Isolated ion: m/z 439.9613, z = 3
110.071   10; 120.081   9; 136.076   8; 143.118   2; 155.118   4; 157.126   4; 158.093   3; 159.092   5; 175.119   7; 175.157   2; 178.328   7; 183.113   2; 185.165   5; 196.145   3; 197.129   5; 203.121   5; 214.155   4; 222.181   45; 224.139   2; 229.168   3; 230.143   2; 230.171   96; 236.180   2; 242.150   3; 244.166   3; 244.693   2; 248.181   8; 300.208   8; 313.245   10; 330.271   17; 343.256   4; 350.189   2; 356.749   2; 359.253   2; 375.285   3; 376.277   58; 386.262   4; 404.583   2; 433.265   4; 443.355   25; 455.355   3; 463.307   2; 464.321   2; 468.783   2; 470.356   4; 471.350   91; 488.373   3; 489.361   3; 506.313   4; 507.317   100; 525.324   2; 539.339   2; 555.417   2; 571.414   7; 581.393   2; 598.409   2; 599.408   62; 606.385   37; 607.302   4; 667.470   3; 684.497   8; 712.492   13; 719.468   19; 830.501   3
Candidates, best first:
1) K(+229.16)IQLVMK(+229.16)	70%
Precursor neutral mass: 1316.862 Da
Peak annotations: internal-IQ-CO 214.155; tag ion 230.171; b2++ 236.180; internal-IQ 242.150; b3++ 300.208; a1 330.271; b4++ 356.749; y1-NH3 359.253; y1 376.277; a2 443.355; b2 471.350; y2 507.317; a3 571.414; b3-H2O 581.393; b3 599.408; y3 606.385; a4 684.497; b4 712.492; y4 719.468; y5-NH3 830.501

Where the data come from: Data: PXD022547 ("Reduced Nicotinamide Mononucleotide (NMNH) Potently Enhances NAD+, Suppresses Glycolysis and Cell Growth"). Origin (species): Homo sapiens. Recorded for this sample: material: cultured cells. The enzyme used for digestion was trypsin. The mass spectrometer used was Orbitrap Fusion Lumos, with HCD as the fragmentation method.